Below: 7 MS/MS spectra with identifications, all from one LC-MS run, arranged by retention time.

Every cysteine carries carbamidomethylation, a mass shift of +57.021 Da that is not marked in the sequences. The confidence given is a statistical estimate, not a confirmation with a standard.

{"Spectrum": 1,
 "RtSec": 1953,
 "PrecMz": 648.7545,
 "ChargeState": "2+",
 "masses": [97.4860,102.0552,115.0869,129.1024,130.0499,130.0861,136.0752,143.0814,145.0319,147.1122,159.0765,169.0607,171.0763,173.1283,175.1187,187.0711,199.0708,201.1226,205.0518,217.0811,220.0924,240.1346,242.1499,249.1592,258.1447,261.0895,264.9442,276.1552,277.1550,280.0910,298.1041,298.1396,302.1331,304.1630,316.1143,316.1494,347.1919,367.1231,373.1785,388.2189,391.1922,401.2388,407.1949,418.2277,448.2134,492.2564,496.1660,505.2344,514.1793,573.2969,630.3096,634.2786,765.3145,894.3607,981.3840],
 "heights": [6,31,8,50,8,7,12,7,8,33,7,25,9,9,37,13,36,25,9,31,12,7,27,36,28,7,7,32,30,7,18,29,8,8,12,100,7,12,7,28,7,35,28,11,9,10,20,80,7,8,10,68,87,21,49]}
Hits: {"EGESEMEGGSER": "99%"}
Chemical formula: C48H77N15O25S | Calculated mass: 1295.4936 Da | Protein: Transcription elongation factor A like 4 (TCEAL4, F6WKV6) | Precursor neutral mass: 1295.494 Da | Stretches of unproven order: E1-G2
Marked peaks: 175.1187 (y1), 304.1630 (y2), 391.1922 (y3), 448.2134 (y4), 505.2344 (y5), 634.2786 (y6), 765.3145 (y7), 894.3607 (y8), 981.3840 (y9), 187.0711 (b2), 316.1143 (b3), 373.1785 (y3-H2O), 169.0607 (b2-H2O), 298.1041 (b3-H2O), 514.1793 (b5-H2O), 102.0552 (a1), 159.0765 (a2)

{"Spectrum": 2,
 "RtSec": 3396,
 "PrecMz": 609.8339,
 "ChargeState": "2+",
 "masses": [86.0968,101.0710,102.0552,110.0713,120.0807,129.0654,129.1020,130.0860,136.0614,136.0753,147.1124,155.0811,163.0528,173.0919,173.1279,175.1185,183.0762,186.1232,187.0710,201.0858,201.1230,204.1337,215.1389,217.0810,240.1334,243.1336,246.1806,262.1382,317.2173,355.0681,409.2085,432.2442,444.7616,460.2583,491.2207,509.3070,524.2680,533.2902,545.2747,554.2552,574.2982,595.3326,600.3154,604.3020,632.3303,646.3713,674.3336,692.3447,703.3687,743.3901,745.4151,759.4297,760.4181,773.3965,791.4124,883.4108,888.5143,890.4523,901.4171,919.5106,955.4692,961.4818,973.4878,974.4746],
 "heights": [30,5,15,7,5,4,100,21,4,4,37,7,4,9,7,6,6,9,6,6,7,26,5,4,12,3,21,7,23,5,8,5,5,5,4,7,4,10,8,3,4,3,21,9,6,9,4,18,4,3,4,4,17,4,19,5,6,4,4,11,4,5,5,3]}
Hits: {"EGIKVSETEVK": "99%"}
Chemical formula: C52H91N13O20 | Calculated mass: 1217.6503 Da | Precursor neutral mass: 1217.653 Da | Stretches of unproven order: E1-G2, S6-E7, T8-E9
Marked peaks: 147.1124 (y1), 246.1806 (y2), 692.3447 (y6), 791.4124 (y7), 919.5106 (y8), 460.2583 (y8 2+), 187.0710 (b2), 743.3901 (b7), 973.4878 (b9), 129.1020 (y1-H2O), 130.0860 (y1-NH3), 674.3336 (y6-H2O), 773.3965 (y7-H2O), 509.3070 (b5-H2O), 955.4692 (b9-H2O), 102.0552 (a1), 86.0968 (L/I immonium)
Likely interfering peptide: EAEKNLTDLGK [z=2] - 201.0858 (b2), 204.1337 (y2), 317.2173 (y3), 432.2442 (y4), 533.2902 (y5), 646.3713 (y6), 760.4181 (y7), 888.5143 (y8)

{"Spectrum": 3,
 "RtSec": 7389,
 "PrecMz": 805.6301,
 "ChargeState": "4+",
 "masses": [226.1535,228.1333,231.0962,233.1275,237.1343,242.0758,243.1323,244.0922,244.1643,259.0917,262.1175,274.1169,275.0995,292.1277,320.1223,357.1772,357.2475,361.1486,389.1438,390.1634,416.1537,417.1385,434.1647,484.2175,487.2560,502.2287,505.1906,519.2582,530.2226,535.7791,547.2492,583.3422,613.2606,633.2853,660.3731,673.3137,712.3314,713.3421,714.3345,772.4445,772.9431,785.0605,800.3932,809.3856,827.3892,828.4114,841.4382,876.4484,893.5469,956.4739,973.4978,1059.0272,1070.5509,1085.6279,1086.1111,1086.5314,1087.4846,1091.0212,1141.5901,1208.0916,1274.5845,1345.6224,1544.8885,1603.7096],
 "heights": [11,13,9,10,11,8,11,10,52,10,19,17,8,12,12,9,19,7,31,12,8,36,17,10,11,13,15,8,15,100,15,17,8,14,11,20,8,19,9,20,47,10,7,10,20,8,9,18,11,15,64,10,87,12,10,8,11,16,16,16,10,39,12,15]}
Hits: {"DGFNIEEPYEDKPDKTAEAPPSEAMTLPK": "90%"}
Chemical formula: C141H215N33O51S | Calculated mass: 3218.4965 Da | Protein: Microtubule-associated protein (MAP2, F6Y384) | Precursor neutral mass: 3218.491 Da | Stretches of unproven order: D1-F3, P8-E18, S22-E23, A24-T26, P28-K29
Marked peaks: 244.1643 (y2), 357.2475 (y3), 660.3731 (y6), 876.4484 (y8), 973.4978 (y9), 487.2560 (y9 2+), 1070.5509 (y10), 535.7791 (y10 2+), 1141.5901 (y11), 1208.0916 (y22 2+), 320.1223 (b3), 434.1647 (b4), 547.2492 (b5), 226.1535 (y2-H2O), 956.4739 (y9-NH3), 713.3421 (y14-NH3 2+), 416.1537 (b4-H2O), 417.1385 (b4-NH3), 530.2226 (b5-NH3), 292.1277 (a3), 519.2582 (a5), 228.1333 (internal NI), 231.0962 (internal EE-CO), 243.1323 (internal IE), 259.0917 (internal EE), 262.1175 (internal FN), 357.1772 (internal NIE), 390.1634 (internal EPY), 505.1906 (internal PYED), 613.2606 (internal PPSEAM), 633.2853 (internal PYEDK)

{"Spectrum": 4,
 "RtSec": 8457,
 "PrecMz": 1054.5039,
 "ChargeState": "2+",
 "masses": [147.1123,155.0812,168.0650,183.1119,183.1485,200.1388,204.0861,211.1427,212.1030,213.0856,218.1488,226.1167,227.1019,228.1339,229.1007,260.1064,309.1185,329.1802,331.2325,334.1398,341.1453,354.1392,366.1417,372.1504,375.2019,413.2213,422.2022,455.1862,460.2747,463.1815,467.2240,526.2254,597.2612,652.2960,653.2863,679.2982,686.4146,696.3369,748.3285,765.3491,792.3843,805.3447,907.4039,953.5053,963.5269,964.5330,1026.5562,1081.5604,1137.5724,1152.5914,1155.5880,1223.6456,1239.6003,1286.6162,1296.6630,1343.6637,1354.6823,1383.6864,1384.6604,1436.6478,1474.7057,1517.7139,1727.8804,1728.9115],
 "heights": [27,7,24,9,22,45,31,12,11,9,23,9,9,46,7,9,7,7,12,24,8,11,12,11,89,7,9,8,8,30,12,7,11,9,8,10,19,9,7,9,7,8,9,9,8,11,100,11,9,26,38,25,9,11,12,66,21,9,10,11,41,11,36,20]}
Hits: {"NLFMQMGMEPNENAAVIAK": "99%"}
Chemical formula: C90H146N24O28S3 | Calculated mass: 2106.9901 Da | Protein: Neurabin-1 (PPP1R9A, F7H7K4) | Precursor neutral mass: 2106.993 Da | Stretches of unproven order: N1-L2, M4-Q5, P10-E12, N13-V16
Marked peaks: 147.1123 (y1), 218.1488 (y2), 331.2325 (y3), 686.4146 (y7), 1026.5562 (y10), 1155.5880 (y11), 1286.6162 (y12), 1343.6637 (y13), 1474.7057 (y14), 228.1339 (b2), 375.2019 (b3), 765.3491 (b6), 1137.5724 (y11-H2O), 805.3447 (b7-NH3), 200.1388 (a2), 212.1030 (internal PN), 227.1019 (internal EP), 260.1064 (internal MQ), 341.1453 (internal EPN), 455.1862 (internal PNEN), 526.2254 (internal PNENA), 597.2612 (internal PNENAA)

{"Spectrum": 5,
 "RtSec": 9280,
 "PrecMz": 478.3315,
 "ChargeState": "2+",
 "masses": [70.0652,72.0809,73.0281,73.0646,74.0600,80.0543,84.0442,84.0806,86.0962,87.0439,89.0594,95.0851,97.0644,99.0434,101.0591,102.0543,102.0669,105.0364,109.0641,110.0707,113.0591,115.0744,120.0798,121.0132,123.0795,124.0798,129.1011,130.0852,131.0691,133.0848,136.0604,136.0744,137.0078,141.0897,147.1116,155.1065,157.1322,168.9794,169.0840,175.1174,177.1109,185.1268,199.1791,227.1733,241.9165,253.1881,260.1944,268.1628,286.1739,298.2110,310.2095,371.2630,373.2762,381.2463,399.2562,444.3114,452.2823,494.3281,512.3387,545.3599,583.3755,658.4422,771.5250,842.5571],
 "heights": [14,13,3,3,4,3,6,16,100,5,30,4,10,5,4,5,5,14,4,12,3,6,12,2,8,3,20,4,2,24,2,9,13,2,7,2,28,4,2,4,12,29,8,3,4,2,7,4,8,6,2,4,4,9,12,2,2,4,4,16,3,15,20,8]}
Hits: {"LALLTAILK": "98%"}
Chemical formula: C46H86N10O11 | Calculated mass: 954.6478 Da | Precursor neutral mass: 954.648 Da | Stretches of unproven order: none
Marked peaks: 147.1116 (y1), 260.1944 (y2), 373.2762 (y3), 444.3114 (y4), 545.3599 (y5), 658.4422 (y6), 771.5250 (y7), 842.5571 (y8), 185.1268 (b2), 298.2110 (b3), 512.3387 (b5), 583.3755 (b6), 129.1011 (y1-H2O), 130.0852 (y1-NH3), 494.3281 (b5-H2O), 157.1322 (a2), 199.1791 (internal LL-CO), 227.1733 (internal LL), 268.1628 (internal LTA-H2O), 286.1739 (internal LTA), 399.2562 (internal ALLT), 74.0600 (T immonium), 84.0806 (K-NH3 immonium), 86.0962 (L/I immonium)

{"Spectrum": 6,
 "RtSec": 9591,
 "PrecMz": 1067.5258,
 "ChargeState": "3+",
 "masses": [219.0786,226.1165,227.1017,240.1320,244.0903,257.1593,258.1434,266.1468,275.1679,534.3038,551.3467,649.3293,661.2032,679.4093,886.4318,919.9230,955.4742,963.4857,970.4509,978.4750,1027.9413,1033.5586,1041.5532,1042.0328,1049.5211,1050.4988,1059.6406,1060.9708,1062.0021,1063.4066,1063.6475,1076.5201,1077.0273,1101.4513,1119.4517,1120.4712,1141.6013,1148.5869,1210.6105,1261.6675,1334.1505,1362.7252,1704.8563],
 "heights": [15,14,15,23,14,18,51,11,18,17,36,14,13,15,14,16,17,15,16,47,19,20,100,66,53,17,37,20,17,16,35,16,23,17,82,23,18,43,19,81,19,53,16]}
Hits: {"DMQGTEEEKAPPALFGHTLVASLEDMKQK": "90%"}
Chemical formula: C138H222N36O47S2 | Calculated mass: 3199.5530 Da | Precursor neutral mass: 3199.556 Da | Stretches of unproven order: D1-A10, P11-H17, S22-E24, M26-K27, Q28-K29
Marked peaks: 275.1679 (y2), 534.3038 (y4), 649.3293 (y5), 978.4750 (y8), 1049.5211 (y9), 1148.5869 (y10), 1261.6675 (y11), 1362.7252 (y12), 1041.5532 (y19 2+), 1119.4517 (b10), 919.9230 (b17 2+), 970.4509 (b18 2+), 1076.5201 (b20 2+), 1334.1505 (b25 2+), 257.1593 (y2-H2O), 258.1434 (y2-NH3), 1101.4513 (b10-H2O), 219.0786 (a2), 266.1468 (internal APP), 1077.0273 (b20 2+ isotope)

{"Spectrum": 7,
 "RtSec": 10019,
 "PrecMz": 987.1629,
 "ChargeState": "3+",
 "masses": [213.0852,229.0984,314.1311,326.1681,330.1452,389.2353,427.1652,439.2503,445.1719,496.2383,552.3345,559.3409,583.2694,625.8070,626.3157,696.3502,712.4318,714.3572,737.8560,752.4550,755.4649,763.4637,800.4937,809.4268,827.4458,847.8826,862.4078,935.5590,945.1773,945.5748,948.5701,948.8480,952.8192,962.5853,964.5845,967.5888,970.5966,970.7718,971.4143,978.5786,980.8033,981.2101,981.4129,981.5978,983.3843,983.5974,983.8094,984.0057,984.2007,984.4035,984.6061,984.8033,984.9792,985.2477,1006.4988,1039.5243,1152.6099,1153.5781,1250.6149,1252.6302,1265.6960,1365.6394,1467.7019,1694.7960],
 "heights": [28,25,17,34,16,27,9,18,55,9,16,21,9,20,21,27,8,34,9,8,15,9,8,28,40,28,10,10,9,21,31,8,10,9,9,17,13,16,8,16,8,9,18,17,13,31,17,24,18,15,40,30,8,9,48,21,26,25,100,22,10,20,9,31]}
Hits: {"SPDTSLLLPDLLPMTDPFGSTSDAVIEK": "90%"}
Chemical formula: C131H211N29O46S | Calculated mass: 2958.4784 Da | Precursor neutral mass: 2958.467 Da | Stretches of unproven order: S1-L7, P9-D10, P13-T15, G19-D23, A24-V25, I26-K28
Marked peaks: 389.2353 (y3), 559.3409 (y5), 1006.4988 (y10), 1153.5781 (y11), 1250.6149 (y12), 625.8070 (y12 2+), 1365.6394 (y13), 1694.7960 (y16), 847.8826 (y16 2+), 714.3572 (b7), 827.4458 (b8), 1039.5243 (b10), 1152.6099 (b11), 1265.6960 (b12), 583.2694 (b6-H2O), 696.3502 (b7-H2O), 809.4268 (b8-H2O), 314.1311 (internal PDT), 326.1681 (internal LPD), 330.1452 (internal PMT), 439.2503 (internal LLPD), 445.1719 (internal PMTD)

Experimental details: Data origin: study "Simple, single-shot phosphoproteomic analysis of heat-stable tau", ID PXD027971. Species in the dataset: Macaca mulatta and Rattus norvegicus. Conditions of this sample: material: dorsolateral prefrontal cortex; time: 28.6 years of age; age group: aged; extract: heat-stable fraction, total lysate (unenriched). Enzymatic digestion was performed using trypsin. Which instrument? Q Exactive.